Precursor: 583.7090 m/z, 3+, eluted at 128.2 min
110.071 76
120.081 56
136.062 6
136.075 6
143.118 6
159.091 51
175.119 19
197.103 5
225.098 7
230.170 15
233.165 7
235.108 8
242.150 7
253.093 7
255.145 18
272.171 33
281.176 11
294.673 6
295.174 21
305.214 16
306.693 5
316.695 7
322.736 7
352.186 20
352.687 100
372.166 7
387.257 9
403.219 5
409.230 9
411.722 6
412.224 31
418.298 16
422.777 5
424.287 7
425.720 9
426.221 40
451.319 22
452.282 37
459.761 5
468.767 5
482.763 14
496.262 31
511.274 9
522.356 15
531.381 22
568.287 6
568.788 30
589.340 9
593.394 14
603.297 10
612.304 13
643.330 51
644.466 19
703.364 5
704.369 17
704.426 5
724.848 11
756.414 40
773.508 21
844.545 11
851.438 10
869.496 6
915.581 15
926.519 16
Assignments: 451.319 is y1 +K(+304.21), 522.356 is y2 +A, 593.394 is y3 +A, 418.298 is b1 +(+304.21)-I, 531.381 is b2 +I, 644.466 is b3 +L, 773.508 is b4 +E, 844.545 is b5 +A, 915.581 is b6 +A, 704.426 is y4-NH3, 305.214 is tag ion
Sequences that fit: {"(+304.21)-IILEAALQAAK(+304.21)": "high, 90%"}
Formula: C68[13C]14H143N15[15N]4O21
Precursor error: -0.3 ppm
Matched intensity: 16%
Cleavages seen: 9 of 10
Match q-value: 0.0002
Protein match: Golgin subfamily A member 3 (GOLGA3, Q08378)
Protein positions: 776-786
Precursor neutral mass: 1748.105 Da
Stretches of unproven order: L7-Q8
Probably co-isolated: (+304.21)-FHDFLGDSWGILFSHPR [z=4] - 175.119 is y1, 272.171 is y2, 409.230 is y3, 496.262 is y4, 589.340 is b2, 643.330 is y5, 704.369 is b3, 756.414 is y6, 851.438 is b4, 869.496 is y7, 926.519 is y8

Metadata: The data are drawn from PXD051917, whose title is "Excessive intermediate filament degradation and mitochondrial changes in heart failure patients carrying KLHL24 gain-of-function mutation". The sample originates from Homo sapiens. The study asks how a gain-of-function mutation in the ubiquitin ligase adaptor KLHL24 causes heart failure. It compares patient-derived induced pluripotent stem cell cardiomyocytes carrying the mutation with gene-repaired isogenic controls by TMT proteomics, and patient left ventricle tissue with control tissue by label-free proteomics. Peptides were produced with trypsin as the protease. MS/MS on Orbitrap Exploris 480, fragmentation by HCD.